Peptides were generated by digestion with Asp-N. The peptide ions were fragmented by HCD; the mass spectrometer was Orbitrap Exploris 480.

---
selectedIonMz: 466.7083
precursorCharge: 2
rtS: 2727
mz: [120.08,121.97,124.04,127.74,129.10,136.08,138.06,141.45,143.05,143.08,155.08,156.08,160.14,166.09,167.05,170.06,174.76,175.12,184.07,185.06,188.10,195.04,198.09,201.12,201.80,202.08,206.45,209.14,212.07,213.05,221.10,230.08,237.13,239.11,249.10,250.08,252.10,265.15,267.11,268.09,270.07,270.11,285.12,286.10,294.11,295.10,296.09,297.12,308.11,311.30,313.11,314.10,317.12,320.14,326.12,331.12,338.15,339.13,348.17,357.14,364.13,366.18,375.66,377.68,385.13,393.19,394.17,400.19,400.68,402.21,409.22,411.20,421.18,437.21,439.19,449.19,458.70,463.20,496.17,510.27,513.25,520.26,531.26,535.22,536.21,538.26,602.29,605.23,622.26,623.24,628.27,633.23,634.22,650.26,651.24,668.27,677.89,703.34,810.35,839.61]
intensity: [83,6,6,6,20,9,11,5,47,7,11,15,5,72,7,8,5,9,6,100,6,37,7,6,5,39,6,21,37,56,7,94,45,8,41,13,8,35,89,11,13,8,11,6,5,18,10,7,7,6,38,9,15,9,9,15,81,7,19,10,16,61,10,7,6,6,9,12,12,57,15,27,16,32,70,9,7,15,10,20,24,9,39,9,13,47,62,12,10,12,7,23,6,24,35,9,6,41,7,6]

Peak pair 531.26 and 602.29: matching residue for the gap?
gap=71.03; residue=alanine (A); residue mass=71.04

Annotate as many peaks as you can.
y(1) +F 166.09 | y(2) +V 265.15 | y(3) +H 402.21 | y(4) +E 531.26 | y(5) +A 602.29 | y(6) +T 703.34 | b(2) +DN 230.08 | b(3) +T 331.12 | b(6) +AEH 668.27 | y(4)-H2O 513.25 | y(7)-H2O++ 400.19 | y(7)-NH3++ 400.68 | b(2)-H2O 212.07 | b(2)-NH3 213.05 | b(3)-H2O 313.11 | b(3)-NH3 314.10 | b(4)-NH3 385.13 | b(6)-H2O 650.26 | b(6)-NH3 651.24 | b(6)-NH3++ 326.12 | b(7)-NH3++ 375.66 | a(2) 202.08 | int AEH-H2O 320.14 | int AEH 338.15 | int EHV-H2O 348.17 | int EHV 366.18 | int AEHV 437.21 | int TAEH 439.19 | imm(F) 120.08

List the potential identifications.
DNTAEHVF (prob. 99%)

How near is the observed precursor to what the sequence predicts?
The mass error is -1.6 ppm, as the calculated m/z is 466.7091.

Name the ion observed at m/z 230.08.
Ion: b(2). m/z: 230.08. Corresponds to the first 2 residues (DN), charge 1+.